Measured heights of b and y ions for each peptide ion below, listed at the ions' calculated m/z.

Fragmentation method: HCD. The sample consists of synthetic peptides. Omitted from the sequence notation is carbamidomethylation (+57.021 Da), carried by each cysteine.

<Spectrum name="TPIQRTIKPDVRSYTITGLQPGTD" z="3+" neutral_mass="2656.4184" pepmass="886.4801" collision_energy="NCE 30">
<m_z>134.045 235.092 292.114 389.167 469.793 517.225 878.989 935.531 938.578 986.055 1014.565 1071.108 1135.137 1150.658 1212.174</m_z>
<intensity>1 12 6 100 1 2 2 6 2 4 16 26 90 13 2</intensity>
<assignment>"y1" "y2" "y3" "y4" "b8++" "y5" "b15++" "b16++" "b8" "b17++" "b18++" "b19++" "b20++" "b10" "b22++"</assignment>
</Spectrum>

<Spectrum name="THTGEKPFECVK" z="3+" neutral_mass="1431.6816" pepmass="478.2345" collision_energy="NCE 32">
<m_z>147.113 239.114 246.181 268.131 340.162 376.190 390.191 397.183 406.212 454.239 514.246 526.226 535.254 547.271 594.261 597.795 654.321 666.324 682.323 779.376 907.471 1036.513</m_z>
<intensity>21 100 6 1 11 2 54 5 16 10 2 14 26 10 4 49 3 2 45 93 7 2</intensity>
<assignment>"y1" "b2" "y2" "y4++" "b3" "b7++" "y6++" "b4" "y3" "y7++" "b9++" "b5" "y4" "y9++" "b10++" "y10++" "b6" "y11++" "y5" "y6" "y7" "y8"</assignment>
</Spectrum>

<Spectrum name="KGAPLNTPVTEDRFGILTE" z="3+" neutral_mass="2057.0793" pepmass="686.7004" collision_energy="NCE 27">
<m_z>148.060 249.108 257.161 341.698 362.192 390.224 467.298 490.282 532.298 581.341 679.366 682.388 688.856 690.367 763.902 792.412 835.467 848.954 878.509 905.497 950.494 956.020 965.499 1079.537 1180.584</m_z>
<intensity>49 80 4 5 11 2 3 5 2 5 1 18 2 10 5 19 15 75 7 100 4 31 6 3 7</intensity>
<assignment>"y1" "y2" "b3" "b7++" "y3" "b8++" "b5" "b10++" "y5" "b6" "y6" "b7" "y12++" "b13++" "b14++" "b15++" "y7" "b16++" "b9" "b17++" "y8" "b18++" "y18++" "y9" "y10"</assignment>
</Spectrum>